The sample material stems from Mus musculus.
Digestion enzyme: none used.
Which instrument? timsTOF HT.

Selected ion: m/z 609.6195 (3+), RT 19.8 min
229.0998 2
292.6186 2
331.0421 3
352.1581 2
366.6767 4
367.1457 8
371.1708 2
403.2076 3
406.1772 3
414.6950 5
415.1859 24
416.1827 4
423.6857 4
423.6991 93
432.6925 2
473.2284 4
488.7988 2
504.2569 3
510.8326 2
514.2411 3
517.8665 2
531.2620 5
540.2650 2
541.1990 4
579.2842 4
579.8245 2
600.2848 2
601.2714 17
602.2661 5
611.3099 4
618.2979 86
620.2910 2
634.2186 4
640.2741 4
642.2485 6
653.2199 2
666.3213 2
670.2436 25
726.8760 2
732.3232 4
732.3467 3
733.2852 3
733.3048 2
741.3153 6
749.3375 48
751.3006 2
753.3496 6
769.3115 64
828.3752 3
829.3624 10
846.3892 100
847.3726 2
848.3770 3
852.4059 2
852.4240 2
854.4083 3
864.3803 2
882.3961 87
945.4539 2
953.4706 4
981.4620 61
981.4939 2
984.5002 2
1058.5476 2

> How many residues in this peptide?
The peptide is 16 residues long.

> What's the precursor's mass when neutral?
The calculation (m/z − 1.00728) × 3 returns 1825.837 Da.

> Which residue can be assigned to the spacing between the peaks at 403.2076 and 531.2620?
The step is 128.0544; glutamine (Q) has residue mass 128.0586 and matches it.

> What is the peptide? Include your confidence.
1. [Acetyl]-SSSNDHVLVPMSQRNN [99%]

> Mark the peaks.
  403.2076 y3
  531.2620 y4
  618.2979 y5
  749.3375 y6
  846.3892 y7
  423.6991 y7++
  945.4539 y8
  473.2284 y8++
  1058.5476 y9
  670.2436 b6
  769.3115 b7
  882.3961 b8
  981.4620 b9
  514.2411 y4-NH3
  600.2848 y5-H2O
  601.2714 y5-NH3
  828.3752 y7-H2O
  829.3624 y7-NH3
  414.6950 y7-H2O++
  415.1859 y7-NH3++
  653.2199 b6-NH3
  751.3006 b7-H2O
  864.3803 b8-H2O
  432.6925 b8-H2O++
  640.2741 b12-NH3++
  642.2485 a6
  741.3153 a7
  953.4706 a9
  229.0998 internal PM

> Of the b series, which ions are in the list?
b6, b7, b8 and b9.

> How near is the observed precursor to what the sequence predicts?
The deviation from the calculated m/z of 609.6198 is -0.6 ppm.

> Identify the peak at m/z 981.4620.
The m/z 981.4620 peak is b9, meaning the first 9 residues (SSSNDHVLV), charge 1+.

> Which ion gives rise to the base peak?
Assignment for m/z 846.3892: y7, i.e. the last 7 residues (PMSQRNN), charge 1+.